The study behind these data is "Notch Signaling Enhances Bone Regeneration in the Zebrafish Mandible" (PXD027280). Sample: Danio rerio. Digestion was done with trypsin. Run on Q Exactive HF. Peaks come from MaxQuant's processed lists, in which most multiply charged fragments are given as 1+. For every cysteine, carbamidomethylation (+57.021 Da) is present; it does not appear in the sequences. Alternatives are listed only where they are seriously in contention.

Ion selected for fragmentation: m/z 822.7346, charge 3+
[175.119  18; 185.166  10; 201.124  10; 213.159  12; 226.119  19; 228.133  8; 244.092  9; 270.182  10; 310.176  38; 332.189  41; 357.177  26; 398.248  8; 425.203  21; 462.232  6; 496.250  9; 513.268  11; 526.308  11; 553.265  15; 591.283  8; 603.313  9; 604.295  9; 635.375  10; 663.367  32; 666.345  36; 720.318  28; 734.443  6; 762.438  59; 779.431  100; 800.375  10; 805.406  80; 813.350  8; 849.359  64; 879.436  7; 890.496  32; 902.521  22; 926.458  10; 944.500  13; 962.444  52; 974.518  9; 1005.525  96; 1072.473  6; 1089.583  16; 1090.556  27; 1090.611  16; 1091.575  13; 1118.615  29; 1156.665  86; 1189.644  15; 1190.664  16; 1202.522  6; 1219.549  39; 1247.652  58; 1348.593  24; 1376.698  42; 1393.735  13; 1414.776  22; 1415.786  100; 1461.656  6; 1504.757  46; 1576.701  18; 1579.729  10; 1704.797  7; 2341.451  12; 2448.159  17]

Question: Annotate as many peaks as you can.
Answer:
y1: 175.119
y4: 462.232
y6: 720.318
y7: 849.359
y8: 962.444
y10: 1219.549
y11: 1348.593
y13: 1576.701
b3: 398.248
b4: 526.308
b5: 663.367
b5^2: 332.189
b6: 762.438
b7: 890.496
b8: 1005.525
b9: 1118.615
b10: 1247.652
b11: 1376.698
b12: 1504.757
y10-NH3: 1202.522
a5: 635.375
a6: 734.443
a9: 1090.611
internal-VQ: 228.133
internal-QD: 244.092
internal-QDL: 357.177

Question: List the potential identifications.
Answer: RIQQHVQDLEEQLEEEEGTR - 99%

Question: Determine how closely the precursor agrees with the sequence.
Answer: Calculation gives m/z 822.7334, hence an error of +1.5 ppm.

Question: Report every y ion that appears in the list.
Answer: y1, y4, y6, y7, y8, y10, y11 and y13.

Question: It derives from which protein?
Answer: Uncharacterized protein myh14 isoform X1 (myh14, A0A8M2B482), residues 1007 to 1026.

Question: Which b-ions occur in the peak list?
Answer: b3, b4, b5, b6, b7, b8, b9, b10, b11 and b12.